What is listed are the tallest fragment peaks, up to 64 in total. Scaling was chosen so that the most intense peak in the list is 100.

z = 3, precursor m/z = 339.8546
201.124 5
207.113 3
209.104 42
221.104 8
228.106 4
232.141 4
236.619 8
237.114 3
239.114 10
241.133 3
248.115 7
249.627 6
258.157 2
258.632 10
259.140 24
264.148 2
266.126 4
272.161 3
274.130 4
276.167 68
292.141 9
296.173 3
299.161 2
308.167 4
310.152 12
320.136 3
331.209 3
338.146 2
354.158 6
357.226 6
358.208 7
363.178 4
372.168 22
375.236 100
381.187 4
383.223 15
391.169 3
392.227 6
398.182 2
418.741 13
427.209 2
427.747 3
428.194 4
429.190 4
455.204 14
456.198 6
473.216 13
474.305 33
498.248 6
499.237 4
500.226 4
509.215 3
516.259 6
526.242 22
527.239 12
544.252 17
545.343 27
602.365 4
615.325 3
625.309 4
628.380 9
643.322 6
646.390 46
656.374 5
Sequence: YAHTAVVTR
Confidence: very strong, 99%
Mods: none
Chemical formula: C45H72N14O13
Calculated mass: 1016.5403 Da
Error: +1.6 ppm
Intensity explained: 82%
Protein match: Inter-alpha-trypsin inhibitor heavy chain H4-like isoform X1 (LOC113522488, A0A6J3CFW0)
Location: 77-85
Taxon: Galleria mellonella
Explained peaks: int. VT 201.124, a2 207.113, int. AH 209.104, int. HT-H2O 221.104, b4-H2O++ 228.106, b4++ 237.114, int. HT 239.114, y2-H2O 258.157, y2-NH3 259.140, int. TAV 272.161, y2 276.167, int. AHT-H2O 292.141, int. AHT 310.152, b3-H2O 354.158, y3-H2O 357.226, y3-NH3 358.208, b3 372.168, y3 375.236, int. AHTA 381.187, y7-H2O++ 383.223, y7++ 392.227, y8-H2O++ 418.741, y8++ 427.747, b4-H2O 455.204, b4 473.216, y4 474.305, a5 516.259, b5-H2O 526.242, b5 544.252, y5 545.343, a6 615.325, b6-H2O 625.309, y6-H2O 628.380, b6 643.322, y6 646.390

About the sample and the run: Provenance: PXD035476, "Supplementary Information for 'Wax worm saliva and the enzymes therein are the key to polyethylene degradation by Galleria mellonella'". This sample is of Galleria mellonella origin. Conditions of this sample: material: saliva; time: larva; medium: beeswax. The protease used was trypsin. Spectra were acquired on Q Exactive HF.